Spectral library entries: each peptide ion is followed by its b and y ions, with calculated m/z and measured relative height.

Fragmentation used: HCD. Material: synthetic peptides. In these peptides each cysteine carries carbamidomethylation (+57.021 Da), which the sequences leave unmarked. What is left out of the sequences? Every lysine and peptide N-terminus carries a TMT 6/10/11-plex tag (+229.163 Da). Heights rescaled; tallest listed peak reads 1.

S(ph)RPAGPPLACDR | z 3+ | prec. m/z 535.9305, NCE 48
(175.119,1.000) "y1"
(277.138,0.040) "b2++"
(290.146,0.080) "y2"
(366.179,0.040) "y6++"
(389.694,0.170) "b5++"
(397.169,0.030) "b1"
(414.705,0.040) "y7++"
(450.177,0.090) "y3"
(486.747,0.020) "b7++"
(521.214,0.220) "y4"
(527.261,0.020) "y10++"
(543.289,0.040) "b8++"
(634.298,0.180) "y5"
(731.350,0.470) "y6"
(828.403,0.090) "y7"
(885.425,0.090) "y8"
(956.462,0.050) "y9"
(1053.515,0.110) "y10"

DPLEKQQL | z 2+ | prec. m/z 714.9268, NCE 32
(260.160,0.010) "y2"
(345.197,1.000) "b1"
(388.219,0.010) "y3"
(442.250,0.020) "b2"
(521.321,0.110) "b5++"
(542.832,0.110) "y7++"
(555.334,0.050) "b3"
(585.350,0.210) "b6++"
(649.379,0.380) "b7++"
(684.377,0.130) "b4"
(745.477,0.150) "y4"
(874.520,0.060) "y5"
(987.604,0.020) "y6"
(1041.635,0.010) "b5"
(1084.656,0.530) "y7"

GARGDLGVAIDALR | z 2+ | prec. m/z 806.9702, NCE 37
(175.119,0.670) "y1"
(287.192,0.040) "b1"
(288.203,0.040) "y2"
(358.229,0.040) "b2"
(359.240,1.000) "y3"
(428.746,0.010) "b7++"
(464.285,0.050) "y9++"
(474.267,0.040) "y4"
(478.280,0.060) "b8++"
(513.798,0.150) "b9++"
(514.330,0.090) "b3"
(570.340,0.070) "b10++"
(571.351,0.030) "b4"
(587.351,0.030) "y5"
(627.854,0.560) "b11++"
(628.359,0.260) "y12++"
(658.388,0.050) "y6"
(663.372,0.260) "b12++"
(663.878,0.120) "y13++"
(686.378,0.320) "b5"
(719.914,0.130) "b13++"
(799.462,0.040) "b6"
(814.478,0.050) "y8"
(927.562,0.330) "y9"
(955.552,0.030) "b8"
(1026.589,0.060) "b9"
(1042.589,0.020) "y10"
(1099.611,0.080) "y11"
(1139.673,0.020) "b10"
(1254.700,0.350) "b11"
(1255.712,0.130) "y12"
(1325.737,0.040) "b12"

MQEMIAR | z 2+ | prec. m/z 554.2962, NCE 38
(175.119,1.000) "y1"
(246.156,0.080) "y2"
(361.211,0.160) "b1"
(489.269,0.150) "b2"
(490.281,0.230) "y4"
(618.312,0.580) "b3"
(619.323,0.170) "y5"
(747.382,0.200) "y6"
(749.352,0.590) "b4"
(862.436,0.260) "b5"
(933.474,0.200) "b6"

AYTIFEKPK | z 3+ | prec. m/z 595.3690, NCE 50
(301.207,0.930) "b1"
(376.276,0.950) "y1"
(464.271,0.550) "b2"
(473.328,1.000) "y2"
(565.318,0.730) "b3"
(678.402,0.300) "b4"
(825.471,0.070) "b5"
(954.513,0.050) "b6"

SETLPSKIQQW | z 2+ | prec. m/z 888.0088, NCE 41
(205.097,0.050) "y1"
(317.202,0.280) "b1"
(333.156,0.020) "y2"
(446.245,0.730) "b2"
(547.292,1.000) "b3"
(601.363,0.230) "b7++"
(657.905,0.070) "b8++"
(660.377,0.590) "b4"
(721.935,0.070) "b9++"
(757.429,0.050) "b5"
(844.461,0.080) "b6"
(931.556,0.030) "y5"
(1018.588,0.040) "y6"
(1115.641,0.100) "y7"

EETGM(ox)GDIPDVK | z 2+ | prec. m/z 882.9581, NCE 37
(359.213,0.306) "b1"
(376.276,0.459) "y1"
(475.344,1.000) "y2"
(488.255,0.306) "b2"
(589.303,0.143) "b3"
(590.371,0.051) "y3"
(646.325,0.163) "b4"
(687.424,0.857) "y4"
(793.360,0.020) "b5"
(800.508,0.347) "y5"
(915.535,0.031) "y6"
(965.408,0.184) "b7"
(972.556,0.133) "y7"
(1078.492,0.041) "b8"
(1290.572,0.031) "b10"

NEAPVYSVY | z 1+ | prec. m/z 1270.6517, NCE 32
(281.150,0.020) "y2"
(344.213,0.180) "b1"
(473.256,0.820) "b2"
(531.245,0.010) "y4"
(544.293,1.000) "b3"
(641.346,0.270) "b4"
(727.366,0.040) "y6"
(740.414,0.470) "b5"
(903.477,0.300) "b6"
(990.509,0.280) "b7"
(1089.578,0.080) "b8"

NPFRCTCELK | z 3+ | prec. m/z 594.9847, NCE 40
(344.213,1.000) "b1"
(372.721,0.120) "b4++"
(376.276,0.680) "y1"
(440.244,0.020) "y5++"
(441.266,0.090) "b2"
(452.737,0.020) "b5++"
(489.360,0.480) "y2"
(503.261,0.030) "b6++"
(520.259,0.020) "y6++"
(583.276,0.040) "b7++"
(588.334,0.220) "b3"
(598.310,0.020) "y7++"
(618.402,0.270) "y3"
(647.797,0.200) "b8++"
(671.844,0.020) "y8++"
(704.339,0.060) "b9++"
(720.370,0.370) "y9++"
(744.435,0.040) "b4"
(778.433,0.300) "y4"
(879.481,0.170) "y5"
(1039.511,0.170) "y6"
(1294.587,0.070) "b8"
(1407.671,0.030) "b9"

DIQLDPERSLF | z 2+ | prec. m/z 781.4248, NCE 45
(166.086,0.030) "y1"
(279.170,0.020) "y2"
(345.197,1.000) "b1"
(458.281,0.280) "b2"
(522.303,0.120) "y4"
(586.340,0.380) "b3"
(651.346,0.020) "y5"
(699.424,0.070) "b4"
(748.399,0.530) "y6"
(814.451,0.300) "b5"
(1217.652,0.020) "y10"

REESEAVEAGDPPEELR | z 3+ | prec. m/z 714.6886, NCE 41
(175.119,0.090) "y1"
(288.203,0.140) "y2"
(322.174,0.040) "y5++"
(322.682,0.050) "b3++"
(366.198,0.020) "b4++"
(370.701,0.090) "y6++"
(386.271,0.020) "b1"
(417.246,0.060) "y3"
(430.719,0.310) "b5++"
(466.238,0.290) "b6++"
(515.772,0.170) "b7++"
(546.288,0.030) "y4"
(580.293,0.250) "b8++"
(615.812,0.050) "b9++"
(643.341,0.180) "y5"
(701.836,0.160) "b11++"
(740.394,1.000) "y6"
(860.431,0.140) "b5"
(931.468,0.140) "b6"
(983.479,0.020) "y9"
(1030.537,0.040) "b7"
(1112.522,0.020) "y10"
(1159.579,0.030) "b8"
(1402.665,0.030) "b11"

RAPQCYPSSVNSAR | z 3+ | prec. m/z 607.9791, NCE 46
(175.119,0.910) "y1"
(193.639,0.360) "b1++"
(229.158,0.060) "b2++"
(246.156,0.150) "y2"
(277.684,0.200) "b3++"
(333.188,0.160) "y3"
(341.714,0.320) "b4++"
(386.271,0.310) "b1"
(421.729,0.420) "b5++"
(447.231,0.210) "y4"
(457.308,0.090) "b2"
(503.261,0.240) "b6++"
(546.299,0.180) "y5"
(551.787,0.080) "b7++"
(554.361,0.400) "b3"
(595.303,0.210) "b8++"
(633.331,0.300) "y6"
(638.819,0.130) "b9++"
(682.420,0.220) "b4"
(720.363,0.570) "y7"
(745.375,0.020) "b11++"
(817.416,1.000) "y8"
(824.409,0.030) "b13++"
(842.450,0.080) "b5"
(980.480,0.120) "y9"
(1005.514,0.070) "b6"
(1140.510,0.060) "y10"
(1276.631,0.020) "b9"
(1365.622,0.030) "y12"